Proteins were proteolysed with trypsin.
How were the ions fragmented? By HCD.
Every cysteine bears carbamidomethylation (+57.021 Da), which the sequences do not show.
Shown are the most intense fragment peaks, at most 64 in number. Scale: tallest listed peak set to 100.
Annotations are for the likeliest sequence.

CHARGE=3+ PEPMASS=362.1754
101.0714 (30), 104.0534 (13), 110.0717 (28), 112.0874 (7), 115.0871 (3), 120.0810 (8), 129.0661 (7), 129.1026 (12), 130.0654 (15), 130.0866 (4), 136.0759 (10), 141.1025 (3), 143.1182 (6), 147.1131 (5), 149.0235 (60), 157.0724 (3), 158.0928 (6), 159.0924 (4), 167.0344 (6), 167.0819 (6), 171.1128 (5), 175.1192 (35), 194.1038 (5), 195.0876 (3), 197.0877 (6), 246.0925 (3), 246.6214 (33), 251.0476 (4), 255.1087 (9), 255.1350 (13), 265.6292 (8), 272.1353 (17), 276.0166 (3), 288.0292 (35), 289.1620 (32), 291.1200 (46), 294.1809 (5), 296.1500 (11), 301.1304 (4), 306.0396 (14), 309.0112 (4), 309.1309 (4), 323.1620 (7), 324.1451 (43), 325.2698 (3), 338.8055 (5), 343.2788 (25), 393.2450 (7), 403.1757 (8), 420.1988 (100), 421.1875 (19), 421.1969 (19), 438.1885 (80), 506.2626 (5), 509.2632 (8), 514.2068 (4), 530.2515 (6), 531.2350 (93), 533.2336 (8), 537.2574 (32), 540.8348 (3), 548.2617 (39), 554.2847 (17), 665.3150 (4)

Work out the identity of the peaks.
y1 at 175.1192 | y2 at 289.1620 | y3 at 420.1988 | y4 at 548.2617 | b2 at 324.1451 | b3 at 438.1885 | b4 at 537.2574 | b5 at 665.3150 | y1-NH3 at 158.0928 | y2-NH3 at 272.1353 | y3-NH3 at 403.1757 | y4-H2O at 530.2515 | y4-NH3 at 531.2350 | a2 at 296.1500 | a4 at 509.2632 | internal-MN at 246.0925 | internal-WN at 301.1304 | Imm-Q at 101.0714 | Imm-M at 104.0534 | Imm-H at 110.0717 | Imm-R-NH3 at 112.0874 | Imm-W at 159.0924

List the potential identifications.
HWNVQMNR
Estimated confidence: 99%